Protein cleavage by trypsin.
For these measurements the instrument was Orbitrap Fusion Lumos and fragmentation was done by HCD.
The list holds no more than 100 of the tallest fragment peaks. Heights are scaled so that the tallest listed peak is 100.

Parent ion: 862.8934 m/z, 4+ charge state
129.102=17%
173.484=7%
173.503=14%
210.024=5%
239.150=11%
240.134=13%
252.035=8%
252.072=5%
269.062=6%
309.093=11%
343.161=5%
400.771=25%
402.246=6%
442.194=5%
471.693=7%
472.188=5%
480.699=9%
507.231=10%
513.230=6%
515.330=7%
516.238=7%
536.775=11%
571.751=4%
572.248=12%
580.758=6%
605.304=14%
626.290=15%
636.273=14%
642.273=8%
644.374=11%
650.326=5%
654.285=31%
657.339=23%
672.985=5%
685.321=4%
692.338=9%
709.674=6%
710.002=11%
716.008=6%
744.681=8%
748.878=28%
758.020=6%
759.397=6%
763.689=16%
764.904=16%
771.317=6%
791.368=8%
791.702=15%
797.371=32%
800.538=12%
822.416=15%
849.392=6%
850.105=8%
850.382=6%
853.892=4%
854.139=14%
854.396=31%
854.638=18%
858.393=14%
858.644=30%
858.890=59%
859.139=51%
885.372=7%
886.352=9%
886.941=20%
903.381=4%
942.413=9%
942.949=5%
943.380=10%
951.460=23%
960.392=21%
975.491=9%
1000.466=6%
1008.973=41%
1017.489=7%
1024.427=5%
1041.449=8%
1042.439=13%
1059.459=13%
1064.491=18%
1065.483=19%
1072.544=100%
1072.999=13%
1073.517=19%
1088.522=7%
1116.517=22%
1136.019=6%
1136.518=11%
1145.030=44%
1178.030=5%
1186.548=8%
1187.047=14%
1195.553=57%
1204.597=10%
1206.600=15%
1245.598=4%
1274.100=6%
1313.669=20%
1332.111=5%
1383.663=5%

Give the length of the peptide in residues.
31 residues in total.

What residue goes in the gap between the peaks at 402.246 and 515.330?
The gap equals 113.084 and corresponds to leucine or isoleucine (L/I), which has a residue mass of 113.084.

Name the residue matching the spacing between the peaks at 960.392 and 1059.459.
With a residue mass of 99.068, valine (V) matches the gap of 99.067.

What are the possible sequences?
  QKSDAEEDGVTGSQDEEDSKPKAEEDEILNR 99%

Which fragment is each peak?
m/z 402.246: y3
m/z 515.330: y4
m/z 644.374: y5
m/z 759.397: y6
m/z 1017.489: y8
m/z 1088.522: y9
m/z 1313.669: y11
m/z 657.339: y11++
m/z 764.904: y13++
m/z 822.416: y14++
m/z 886.941: y15++
m/z 951.460: y16++
m/z 1008.973: y17++
m/z 672.985: y17+++
m/z 1072.999: y18++
m/z 1116.517: y19++
m/z 744.681: y19+++
m/z 1145.030: y20++
m/z 763.689: y20+++
m/z 1195.553: y21++
m/z 797.371: y21+++
m/z 960.392: b9
m/z 480.699: b9++
m/z 1059.459: b10
m/z 580.758: b11++
m/z 1000.466: y8-NH3
m/z 942.949: y16-NH3++
m/z 1064.491: y18-NH3++
m/z 1136.019: y20-H2O++
m/z 1136.518: y20-NH3++
m/z 1186.548: y21-H2O++
m/z 1187.047: y21-NH3++
m/z 239.150: b2-H2O
m/z 240.134: b2-NH3
m/z 442.194: b4-NH3
m/z 513.230: b5-NH3
m/z 642.273: b6-NH3
m/z 771.317: b7-NH3
m/z 471.693: b9-H2O++
m/z 472.188: b9-NH3++
m/z 1041.449: b10-H2O
m/z 1042.439: b10-NH3
m/z 571.751: b11-H2O++
m/z 572.248: b11-NH3++
m/z 858.393: precursor-H2O++++
m/z 858.644: precursor-NH3++++
m/z 858.890: precursor-NH3++++ isotope
m/z 859.139: precursor-NH3++++ 2nd isotope
Probably co-isolated: NDISSHPPVEGSYAPR, charge 2, m/z 863.41; its peaks: b3 343.161, y6 650.326, b6 654.285, y9 975.491, y10 1072.544, y13 1383.663